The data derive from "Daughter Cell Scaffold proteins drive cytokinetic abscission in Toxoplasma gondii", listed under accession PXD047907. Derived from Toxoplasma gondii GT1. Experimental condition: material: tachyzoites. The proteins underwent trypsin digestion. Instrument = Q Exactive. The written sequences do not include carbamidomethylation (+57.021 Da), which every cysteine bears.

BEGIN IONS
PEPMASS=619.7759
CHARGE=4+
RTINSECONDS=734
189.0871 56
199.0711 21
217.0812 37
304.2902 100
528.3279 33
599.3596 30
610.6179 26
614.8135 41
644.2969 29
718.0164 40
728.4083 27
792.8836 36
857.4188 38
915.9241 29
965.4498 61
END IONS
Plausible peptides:
- DTNSETDENNQDKGAEEAQRPK - 0.90
Mods: none
Molecular formula: C96H154N32O45
Calculated mass: 2475.0746 Da
Precursor error: -0.0 ppm
Intensity explained: 63%
Bonds covered: 8 of 21
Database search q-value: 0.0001
Source protein: Uncharacterized protein (TGGT1_268790, S7V4L0)
Residues: 198-219
Neutral mass: 2475.074 Da
Interpreted peaks: a2 = 189.0871; b2-H2O = 199.0711; b2 = 217.0812; y4 = 528.3279; y5 = 599.3596; y11^2+ = 614.8135; y6 = 728.4083; y14^2+ = 792.8836; y15^2+ = 857.4188; y17^2+ = 965.4498